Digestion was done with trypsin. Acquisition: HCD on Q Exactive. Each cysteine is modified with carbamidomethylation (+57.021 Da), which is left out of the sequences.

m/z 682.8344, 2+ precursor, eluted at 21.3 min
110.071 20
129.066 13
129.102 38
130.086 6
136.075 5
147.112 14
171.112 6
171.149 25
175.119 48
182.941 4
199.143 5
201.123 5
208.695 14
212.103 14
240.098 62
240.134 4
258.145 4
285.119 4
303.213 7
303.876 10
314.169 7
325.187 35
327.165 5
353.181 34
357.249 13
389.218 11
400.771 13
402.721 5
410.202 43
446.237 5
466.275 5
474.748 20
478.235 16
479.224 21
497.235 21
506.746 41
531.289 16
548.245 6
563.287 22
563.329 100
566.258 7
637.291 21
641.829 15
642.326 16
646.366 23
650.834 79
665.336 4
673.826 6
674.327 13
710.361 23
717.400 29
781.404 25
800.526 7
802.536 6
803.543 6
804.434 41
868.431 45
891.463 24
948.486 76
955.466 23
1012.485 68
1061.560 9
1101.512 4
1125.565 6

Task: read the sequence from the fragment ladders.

Precursor m/z 682.8344, charge 2+, neutral mass 1363.654 Da.

Here is the y series, read from the C-terminus and starting from water plus a proton (19.018):
y1 175.119: +156.101 = R
y2 303.213: +128.094 = K
y3 466.275: +163.062 = Y
y4 563.329: +97.054 = P
y5 710.361: +147.032 = M(+15.99)
y6 781.404: +71.043 = A
y7 868.431: +87.027 = S
y8 955.466: +87.035 = S
y9 1012.485: +57.019 = G
y10 1125.565: +113.080 = L/I
Gap from the last y ion to MH+: 239.10 = an unread stretch

b series | from N-terminus | start H+ (1.007):
b? 240.098: +239.091 = an unread stretch
b? 353.181: +113.083 = L/I
b? 410.202: +57.021 = G
b? 497.235: +87.033 = S

Sequence with mass gaps: [239.091 Da]LGSSAM[+15.9949]PYKR. I and L are not distinguished.

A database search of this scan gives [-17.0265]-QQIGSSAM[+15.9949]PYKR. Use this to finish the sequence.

239.091 Da is [-17.0265]-QQ, whose residues add up to 239.091.
Total: 1363.655 Da calculated, 1363.654 Da from the precursor.

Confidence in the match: firm
Labelled peaks:
175.119	y1+
303.213	y2+
466.275	y3+
563.329	y4+
710.361	y5+
781.404	y6+
868.431	y7+
955.466	y8+
478.235	y8++
1012.485	y9+
506.746	y9++
1125.565	y10+
563.287	y10++
240.098	b2+
353.181	b3+
410.202	b4+
497.235	b5+
646.366	y5-CH4SO+
717.400	y6-CH4SO+
804.434	y7-CH4SO+
891.463	y8-CH4SO+
446.237	y8-CH4SO++
948.486	y9-CH4SO+
474.748	y9-CH4SO++
531.289	y10-CH4SO++
479.224	b5-H2O+
566.258	b6-H2O+
637.291	b7-H2O+
212.103	a2+
325.187	a3+
650.834	prec-CH4SO++
673.826	prec-H2O++
674.327	prec-NH3++
171.112	int. IG
240.134	int. IGS-H2O
258.145	int. IGS
389.218	int. PYK
136.075	imm. Y